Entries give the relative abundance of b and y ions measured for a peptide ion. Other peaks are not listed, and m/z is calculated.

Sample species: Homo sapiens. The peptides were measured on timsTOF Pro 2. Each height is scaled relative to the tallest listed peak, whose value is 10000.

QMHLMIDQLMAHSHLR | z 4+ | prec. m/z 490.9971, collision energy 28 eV
260.106;4524 [b2]
288.203;3413 [y2]
321.149;4683 [b5++]
325.180;7500 [y5++]
360.699;3135 [y6++]
397.165;9404 [b3]
425.262;5596 [y3]
426.219;5713 [y7++]
435.204;4880 [b7++]
482.761;4167 [y8++]
510.249;3374 [b4]
512.294;6270 [y4]
546.790;912 [y9++]
604.304;10000 [y10++]
641.290;4048 [b5]
649.353;6704 [y5]
660.846;3691 [y11++]
720.390;9644 [y6]
726.366;2581 [y12++]
754.374;2539 [b6]
851.430;5557 [y7]
851.437;2937 [y14++]
869.401;2539 [b7]
964.515;2937 [y8]
997.459;357 [b8]

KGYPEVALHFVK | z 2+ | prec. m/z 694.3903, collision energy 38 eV
349.187;6001 [b3]
393.250;10000 [y3]
530.309;5571 [y4]
575.282;5356 [b5]
643.393;3713 [y5]
674.351;3787 [b6]
714.430;1571 [y6]
745.388;3142 [b7]
813.498;4570 [y7]
858.472;7144 [b8]
942.541;4429 [y8]
995.531;1571 [b9]
1039.594;8857 [y9]
1142.599;4644 [b10]
1241.668;4929 [b11]
1259.678;3572 [y11]

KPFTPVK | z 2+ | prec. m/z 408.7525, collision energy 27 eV
343.234;9497 [y3]
373.223;5977 [b3]
444.282;8115 [y4]
474.271;10000 [b4]
591.350;4968 [y5]
688.403;9873 [y6]